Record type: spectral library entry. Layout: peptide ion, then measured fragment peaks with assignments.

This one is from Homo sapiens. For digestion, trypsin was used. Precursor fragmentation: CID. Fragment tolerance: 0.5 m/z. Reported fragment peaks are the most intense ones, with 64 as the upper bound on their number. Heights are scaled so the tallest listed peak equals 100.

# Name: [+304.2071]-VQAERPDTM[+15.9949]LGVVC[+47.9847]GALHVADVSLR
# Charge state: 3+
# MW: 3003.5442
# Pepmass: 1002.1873
404.3 : 10 (b1)
474.3 : 36 (y4)
475.3 : 10 (y4 isotope)
550.8 : 35 (b7^2+)
551.3 : 17
589.4 : 9 (y5)
660.4 : 31 (y6)
661.3 : 12 (y6 isotope)
674.9 : 13 (b9^2+)
731.4 : 17 (b10^2+)
731.9 : 13
732.5 : 17 (b4)
759.4 : 22 (y7)
759.9 : 18 (b11^2+)
760.5 : 24
777.6 : 25
796.0 : 11
809.4 : 32 (b12^2+)
809.9 : 30
810.5 : 19
827.0 : 15
827.5 : 18
858.9 : 53
859.4 : 64 (b13^2+)
859.9 : 16
876.5 : 22
877.5 : 25
878.5 : 13
881.0 : 11
888.5 : 17 (b5)
889.6 : 10 (b5 isotope)
893.4 : 11
894.0 : 13
896.5 : 63 (y8)
897.5 : 40 (y8 isotope)
922.5 : 17
975.1 : 13
980.8 : 23
981.2 : 100
981.6 : 87
984.6 : 9
1009.6 : 15 (y9)
1010.6 : 13
1080.6 : 13 (y10)
1081.5 : 12
1100.7 : 10 (b7)
1123.6 : 10 (b18^2+)
1124.1 : 12
1127.5 : 14
1128.5 : 11
1137.7 : 39 (y11)
1138.6 : 25 (y11 isotope)
1173.6 : 18 (b19^2+ or a8)
1234.6 : 12
1266.1 : 16
1266.6 : 39 (b21^2+)
1267.1 : 20
1288.6 : 28 (y12)
1289.6 : 24 (y12 isotope)
1316.1 : 11 (b22^2+)
1387.7 : 12 (y13)
1388.7 : 11 (y13 isotope)
1543.8 : 9 (y15)
1544.8 : 11 (y15 isotope)
Confidence: fairly confident